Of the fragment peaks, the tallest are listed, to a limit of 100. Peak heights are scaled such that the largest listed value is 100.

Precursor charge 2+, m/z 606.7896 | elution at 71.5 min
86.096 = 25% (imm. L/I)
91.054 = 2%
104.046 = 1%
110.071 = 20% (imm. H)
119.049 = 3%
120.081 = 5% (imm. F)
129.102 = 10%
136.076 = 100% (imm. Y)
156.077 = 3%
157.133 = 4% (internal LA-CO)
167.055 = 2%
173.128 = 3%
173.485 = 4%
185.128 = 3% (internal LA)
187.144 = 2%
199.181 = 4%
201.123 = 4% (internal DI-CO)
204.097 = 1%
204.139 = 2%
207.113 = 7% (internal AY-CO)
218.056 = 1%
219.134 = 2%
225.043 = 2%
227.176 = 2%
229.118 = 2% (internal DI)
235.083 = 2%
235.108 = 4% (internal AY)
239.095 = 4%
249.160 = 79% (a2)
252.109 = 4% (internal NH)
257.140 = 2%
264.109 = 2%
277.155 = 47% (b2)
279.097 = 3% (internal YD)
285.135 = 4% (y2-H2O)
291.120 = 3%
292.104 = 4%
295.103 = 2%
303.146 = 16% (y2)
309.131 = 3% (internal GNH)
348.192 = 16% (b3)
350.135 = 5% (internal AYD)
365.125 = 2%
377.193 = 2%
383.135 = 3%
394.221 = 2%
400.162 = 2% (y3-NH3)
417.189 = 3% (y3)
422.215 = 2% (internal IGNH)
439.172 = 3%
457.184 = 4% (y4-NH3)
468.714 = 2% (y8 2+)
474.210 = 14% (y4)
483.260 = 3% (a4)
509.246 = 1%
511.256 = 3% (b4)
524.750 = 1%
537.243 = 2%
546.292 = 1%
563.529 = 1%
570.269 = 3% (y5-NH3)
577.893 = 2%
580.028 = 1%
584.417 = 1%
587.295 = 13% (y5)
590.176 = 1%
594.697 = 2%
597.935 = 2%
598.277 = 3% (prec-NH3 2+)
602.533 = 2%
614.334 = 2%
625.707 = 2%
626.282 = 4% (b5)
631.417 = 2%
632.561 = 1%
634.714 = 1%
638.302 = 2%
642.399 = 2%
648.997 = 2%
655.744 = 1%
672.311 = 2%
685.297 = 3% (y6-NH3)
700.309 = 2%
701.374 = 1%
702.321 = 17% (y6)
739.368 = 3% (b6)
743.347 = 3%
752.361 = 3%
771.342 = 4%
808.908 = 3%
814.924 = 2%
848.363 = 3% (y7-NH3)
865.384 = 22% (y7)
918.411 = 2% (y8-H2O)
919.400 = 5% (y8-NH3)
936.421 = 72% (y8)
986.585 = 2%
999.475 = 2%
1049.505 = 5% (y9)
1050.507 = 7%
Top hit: YLAYDIGNHF
Confidence: near certain
Other candidates: none
Calculated mass: 1211.5611 Da
Mass error: +2.9 ppm
Organism: Homo sapiens
Order taken from the database: H9-F10

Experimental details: The sample was obtained from Homo sapiens. Experimental condition: run type: fraction series; strain: SK-N-MC expressing HLA-A*02:01; material: cells; health: Ewing sarcoma; treatment: interferon gamma; dose: 100 IU/mL; time: 24 h; extract: HLA class I peptides (bb7.2 immunoprecipitation); fraction: 3. The peptides were measured without protease digestion. Tandem mass spectra were obtained on Orbitrap Fusion by means of HCD fragmentation.